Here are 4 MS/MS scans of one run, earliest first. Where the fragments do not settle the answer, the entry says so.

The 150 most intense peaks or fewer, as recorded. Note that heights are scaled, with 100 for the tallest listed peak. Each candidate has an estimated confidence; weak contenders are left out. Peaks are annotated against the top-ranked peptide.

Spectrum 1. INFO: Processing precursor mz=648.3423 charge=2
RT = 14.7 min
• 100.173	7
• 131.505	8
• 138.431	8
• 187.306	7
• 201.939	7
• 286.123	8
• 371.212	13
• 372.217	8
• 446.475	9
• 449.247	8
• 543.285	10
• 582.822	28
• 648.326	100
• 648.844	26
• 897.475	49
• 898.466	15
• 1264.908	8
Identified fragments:
- y5, 543.285
- y8, 897.475
- y8++, 449.247
- y11++, 582.822
- b3, 286.123
Assignment: MPGLPKEPAAER
How sure: probable
Elemental formula: C56H94N16O17S | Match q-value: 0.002 | Precursor neutral mass: 1294.670 Da | Order not fixed by the main ion series: P2-G3, P5-E7, P8-R12

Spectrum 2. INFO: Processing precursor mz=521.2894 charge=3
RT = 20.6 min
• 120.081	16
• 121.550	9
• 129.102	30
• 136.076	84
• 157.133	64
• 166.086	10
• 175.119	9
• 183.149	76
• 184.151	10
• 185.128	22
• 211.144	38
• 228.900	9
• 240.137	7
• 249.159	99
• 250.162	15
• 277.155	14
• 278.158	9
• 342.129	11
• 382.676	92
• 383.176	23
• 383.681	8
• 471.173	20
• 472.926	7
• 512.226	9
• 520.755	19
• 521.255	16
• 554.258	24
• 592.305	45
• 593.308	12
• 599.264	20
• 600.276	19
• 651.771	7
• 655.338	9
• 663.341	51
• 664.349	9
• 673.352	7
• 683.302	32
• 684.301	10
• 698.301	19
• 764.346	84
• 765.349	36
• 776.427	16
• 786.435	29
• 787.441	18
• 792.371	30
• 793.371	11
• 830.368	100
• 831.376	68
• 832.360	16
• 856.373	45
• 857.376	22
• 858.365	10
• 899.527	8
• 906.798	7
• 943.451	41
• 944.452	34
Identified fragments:
- y1, 175.119
- y6, 592.305
- y7, 663.341
- y8, 776.427
- b6, 673.352
- b7, 786.435
- b8, 899.527
- b6-H2O, 655.338
- y6 M+1, 593.308
- y7 M+1, 664.349
- b7 M+1, 787.441
Assignment: KTQDLSILAGSSSVR
How sure: probable
Elemental formula: C65H116N20O24 | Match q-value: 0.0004 | Precursor neutral mass: 1560.846 Da | Order not fixed by the main ion series: K1-S6, G10-V14
Probable second peptide in the scan: PLFESYER (2+, m/z 520.76): b2 211.144, y4 554.258, y5 683.302, y6 830.368, y7 943.451

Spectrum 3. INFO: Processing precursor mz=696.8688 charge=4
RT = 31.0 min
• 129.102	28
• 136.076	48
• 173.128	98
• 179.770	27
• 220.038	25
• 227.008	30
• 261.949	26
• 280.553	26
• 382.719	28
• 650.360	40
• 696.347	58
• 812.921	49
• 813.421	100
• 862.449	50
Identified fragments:
- y5, 650.360
- y6, 813.421
- y13++, 812.921
- a2, 173.128
- imm Y, 136.076
Assignment: SIALGKEQYGIPQKEETVYTNFIR
How sure: uncertain
Precursor neutral mass: 2783.446 Da

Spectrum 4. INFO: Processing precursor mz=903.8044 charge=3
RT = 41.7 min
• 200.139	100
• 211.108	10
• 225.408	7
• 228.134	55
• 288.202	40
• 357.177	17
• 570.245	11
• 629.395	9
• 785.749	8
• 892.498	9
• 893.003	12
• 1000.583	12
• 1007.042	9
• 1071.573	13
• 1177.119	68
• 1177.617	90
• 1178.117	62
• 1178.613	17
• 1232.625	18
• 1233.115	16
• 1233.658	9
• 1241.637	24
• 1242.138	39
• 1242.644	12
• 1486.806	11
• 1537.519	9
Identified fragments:
- y2, 288.202
- y5, 629.395
- y9, 1000.583
- y13, 1486.806
- y16++, 892.498
- y21++, 1177.119
- y22++, 1241.637
- b2, 228.134
- b3, 357.177
- y22-H2O++, 1232.625
- b2-NH3, 211.108
- a2, 200.139
- y16++ M+1, 893.003
- y21++ M+1, 1177.617
- y21++ M+2, 1178.117
- y21++ M+3, 1178.613
- y22++ M+1, 1242.138
- y22++ M+2, 1242.644
Assignment: NIEPDELDALLEKNDGNTVLLDIR
How sure: probable
Elemental formula: C116H193N31O43 | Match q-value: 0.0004 | Precursor neutral mass: 2708.391 Da | Order not fixed by the main ion series: N1-I2, P4-D8, A9-L11, E12-D15, G16-V19, L20-D22, I23-R24

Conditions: The sample comes from Eubacterium maltosivorans. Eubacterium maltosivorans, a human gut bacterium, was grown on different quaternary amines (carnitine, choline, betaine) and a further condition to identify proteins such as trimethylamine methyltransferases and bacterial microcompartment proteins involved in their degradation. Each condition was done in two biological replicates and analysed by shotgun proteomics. Recorded for this sample: material: cells; medium: basal medium with 2.5 g/L peptone and 2.5 g/L yeast extract; treatment: betaine; dose: 20 mM; time: late exponential phase. The peptides come from proteins digested with trypsin. The instrument was Orbitrap Exploris 480, and the fragmentation method was HCD.